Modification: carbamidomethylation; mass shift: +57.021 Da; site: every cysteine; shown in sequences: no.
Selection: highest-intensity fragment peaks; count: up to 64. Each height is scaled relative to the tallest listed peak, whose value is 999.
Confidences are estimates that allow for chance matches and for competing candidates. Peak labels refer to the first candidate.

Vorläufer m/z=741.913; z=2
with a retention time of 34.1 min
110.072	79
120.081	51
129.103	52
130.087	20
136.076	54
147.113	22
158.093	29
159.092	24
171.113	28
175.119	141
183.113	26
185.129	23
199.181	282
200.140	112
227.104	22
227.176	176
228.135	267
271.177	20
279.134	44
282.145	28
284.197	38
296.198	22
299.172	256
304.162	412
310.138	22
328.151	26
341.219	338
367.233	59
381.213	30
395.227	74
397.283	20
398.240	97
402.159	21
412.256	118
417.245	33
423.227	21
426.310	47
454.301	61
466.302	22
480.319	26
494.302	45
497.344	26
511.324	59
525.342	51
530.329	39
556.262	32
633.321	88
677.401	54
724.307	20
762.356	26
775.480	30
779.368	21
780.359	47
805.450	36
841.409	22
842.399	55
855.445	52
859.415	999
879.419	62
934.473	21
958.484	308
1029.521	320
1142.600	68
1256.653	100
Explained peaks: 158.093 -> y1-NH3, 171.113 -> int AV, 175.119 -> y1, 185.129 -> int LA, 199.181 -> a2, 200.140 -> int IN-CO, 227.104 -> int PE, 227.176 -> b2, 228.135 -> int IN, 284.197 -> int LAV, 299.172 -> int NLA, 304.162 -> y2, 310.138 -> int PET-H2O, 328.151 -> int PET, 341.219 -> b3, 398.240 -> int NLAV, 402.159 -> y3-NH3, 412.256 -> int INLA, 426.310 -> a4, 454.301 -> b4, 497.344 -> a5, 525.342 -> b5, 556.262 -> int PETID, 633.321 -> y5, 762.356 -> y6, 841.409 -> y7-H2O, 859.415 -> y7, 958.484 -> y8, 1029.521 -> y9, 1142.600 -> y10, 1256.653 -> y11
Putative peptide: LINLAVPETIDER, near certain
Modified residues: none
Elemental formula: C65H111N17O22
Intensity explained: 78%
Cleavages seen: 9 of 12
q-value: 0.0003
Precursor neutral mass: 1481.811 Da
Residues whose order the peaks leave open: T9-D11

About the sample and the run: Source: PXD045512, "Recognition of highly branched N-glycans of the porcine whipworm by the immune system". Taxonomy: Trichuris suis. Digest: trypsin. The experiment used Q Exactive as its mass spectrometer.